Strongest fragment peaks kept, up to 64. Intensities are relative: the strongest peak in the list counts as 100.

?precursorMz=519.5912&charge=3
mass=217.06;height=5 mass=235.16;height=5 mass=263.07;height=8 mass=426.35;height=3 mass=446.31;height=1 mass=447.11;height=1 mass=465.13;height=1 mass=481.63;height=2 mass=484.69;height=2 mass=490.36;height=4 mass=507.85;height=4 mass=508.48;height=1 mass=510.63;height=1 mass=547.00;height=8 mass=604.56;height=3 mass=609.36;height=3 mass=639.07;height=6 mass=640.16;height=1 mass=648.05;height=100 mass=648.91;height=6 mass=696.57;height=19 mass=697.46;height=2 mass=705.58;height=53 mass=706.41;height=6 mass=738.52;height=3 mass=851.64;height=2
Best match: FDSDIQLEYNGKK
ID confidence: confident, 99%
Other candidates: nothing close
Calculated monoisotopic mass: 1555.7518 Da
Explained intensity: 85%
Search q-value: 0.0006
Measured neutral mass: 1555.752 Da
Assignments:
mass=217.06;height=5(?) mass=235.16;height=5(a2) mass=263.07;height=8(b2) mass=426.35;height=3(y7++) mass=446.31;height=1(y4) mass=447.11;height=1(?) mass=465.13;height=1(?) mass=481.63;height=2(?) mass=484.69;height=2(?) mass=490.36;height=4(y8++) mass=507.85;height=4(?) mass=508.48;height=1(?) mass=510.63;height=1(?) mass=547.00;height=8(y9++) mass=604.56;height=3(?) mass=609.36;height=3(y5) mass=639.07;height=6(y11-H2O++) mass=640.16;height=1(?) mass=648.05;height=100(y11++) mass=648.91;height=6(?) mass=696.57;height=19(y12-H2O++) mass=697.46;height=2(?) mass=705.58;height=53(y12++) mass=706.41;height=6(?) mass=738.52;height=3(y6) mass=851.64;height=2(y7)

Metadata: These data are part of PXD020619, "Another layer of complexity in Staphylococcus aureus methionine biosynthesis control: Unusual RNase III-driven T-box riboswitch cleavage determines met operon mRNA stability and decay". Sample species: Staphylococcus aureus subsp. aureus str. Newman. The sample: strain: Newman; material: cells; medium: chemically defined medium without methionine; treatment: methionine addition after methionine deprivation; dose: 10 mM methionine. Proteolytic enzyme: trypsin. Fragment m/z values are accurate only to about 0.5.